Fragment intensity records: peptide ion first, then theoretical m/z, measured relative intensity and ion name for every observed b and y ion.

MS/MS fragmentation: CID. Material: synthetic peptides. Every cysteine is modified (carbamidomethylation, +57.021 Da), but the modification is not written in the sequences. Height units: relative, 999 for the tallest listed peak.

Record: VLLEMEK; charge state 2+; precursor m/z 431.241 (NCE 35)
213.160   290 b2
325.165   10 y5++
326.244   30 b3
407.196   20 y3
536.238   80 y4
649.323   999 y5
715.370   20 b6
762.407   70 y6

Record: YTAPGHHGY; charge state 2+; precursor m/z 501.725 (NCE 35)
182.081   10 y1
239.103   20 y2
265.118   180 b2
334.151   150 y6++
336.155   30 b3
369.670   589 y7++
376.162   40 y3
382.677   10 b7++
411.188   60 b8++
420.193   140 y8++
490.230   30 b5
570.242   60 y5
627.289   20 b6
667.295   999 y6
738.332   609 y7
764.347   30 b7
821.369   10 b8
839.379   40 y8

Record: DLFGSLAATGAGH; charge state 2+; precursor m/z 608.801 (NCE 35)
213.098   50 y2
229.118   120 b2
284.135   90 y3
341.157   390 y4
376.187   210 b3
392.701   10 y9++
433.208   90 b4
442.204   450 y5
494.746   999 y11++
513.242   679 y6
520.240   170 b5
551.288   170 y12++
584.279   649 y7
633.324   290 b6
697.363   649 y8
704.361   450 b7
775.398   330 b8
784.395   210 y9
841.416   539 y10
876.446   340 b9
933.468   60 b10
988.485   220 y11
1004.505   70 b11
1061.526   20 b12

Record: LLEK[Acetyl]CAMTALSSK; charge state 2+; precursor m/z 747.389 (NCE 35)
227.175   50 b2
234.145   50 y2
303.676   10 y6++
321.177   370 y3
356.218   40 b3
369.197   30 y7++
404.715   10 y8++
434.261   210 y4
444.720   30 b7++
484.731   80 y9++
495.243   50 b8++
505.298   280 y5
526.324   220 b4
530.762   20 b9++
569.783   140 y10++
587.304   30 b10++
606.346   470 y6
634.305   430 y11++
674.336   40 b12++
686.354   180 b5
690.847   190 y12++
737.386   879 y7
757.391   60 b6
808.423   430 y8
888.432   200 b7
968.454   999 y9
989.479   220 b8
1060.517   210 b9
1138.559   450 y10
1173.601   290 b10
1260.633   80 b11
1267.602   320 y11
1347.665   110 b12

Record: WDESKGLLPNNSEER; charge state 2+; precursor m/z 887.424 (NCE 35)
302.114   20 b2
304.162   20 y2
431.156   30 b3
518.188   30 b4
520.236   20 y4
628.833   70 y11++
634.279   20 y5
646.283   50 b5
672.349   130 y12++
703.305   30 b6
736.871   230 y13++
748.322   20 y6
794.384   40 y14++
800.368   20 b14++
816.389   140 b7
845.375   999 y7
929.473   360 b8
958.459   310 y8
1071.543   70 y9
1128.564   410 y10
1256.659   30 y11
1343.691   20 y12
1470.686   20 b13
1599.729   20 b14

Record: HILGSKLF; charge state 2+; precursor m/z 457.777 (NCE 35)
166.086   50 y1
251.150   629 b2
276.163   50 y5++
279.170   160 y2
318.695   110 b6++
364.234   110 b3
375.237   639 b7++
389.247   10 y7++
407.265   30 y3
421.256   60 b4
494.297   80 y4
508.288   60 b5
551.319   150 y5
636.383   260 b6
664.403   999 y6
749.467   30 b7
777.487   120 y7

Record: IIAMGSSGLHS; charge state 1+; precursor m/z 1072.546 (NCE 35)
413.214   30 y4
486.274   10 b5
500.246   40 y5
573.307   10 b6
587.278   40 y6
644.300   110 y7
717.360   90 b8
775.340   140 y8
830.444   140 b9
846.377   220 y9
959.461   20 y10
967.503   999 b10

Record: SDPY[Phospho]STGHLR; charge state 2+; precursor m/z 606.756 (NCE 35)
457.200   10 y7++
482.283   20 y4
505.726   999 y8++
543.149   20 b4
563.240   20 y9++
583.331   20 y5
670.363   30 y6
913.393   10 y7
1010.445   30 y8
1038.393   10 b9

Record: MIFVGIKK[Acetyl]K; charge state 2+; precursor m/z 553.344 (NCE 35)
245.132   220 b2
308.213   30 y5++
317.218   120 y2
357.747   40 y6++
392.200   340 b3
431.281   999 y7++
445.313   140 y3
487.823   150 y8++
491.269   60 b4
558.397   30 y4
615.419   829 y5
661.374   50 b6
714.487   390 y6
861.556   719 y7
959.575   80 b8
974.640   40 y8

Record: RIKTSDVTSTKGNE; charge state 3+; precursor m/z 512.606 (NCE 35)
148.060   20 y1
262.103   20 y2
270.192   98 b2
293.687   39 b5++
319.125   98 y3
351.201   392 b6++
368.677   59 y7++
398.287   118 b3
400.735   529 b7++
418.211   78 y8++
447.220   137 y4
451.259   176 b8++
494.775   333 b9++
499.335   78 b4
545.299   98 b10++
548.267   235 y5
569.765   39 y11++
586.367   59 b5
609.346   118 b11++
633.812   78 y12++
635.299   744 y6
637.857   118 b12++
690.354   20 y13++
694.878   999 b13++
701.394   157 b6
736.347   901 y7
800.462   98 b7
835.416   196 y8
950.443   20 y9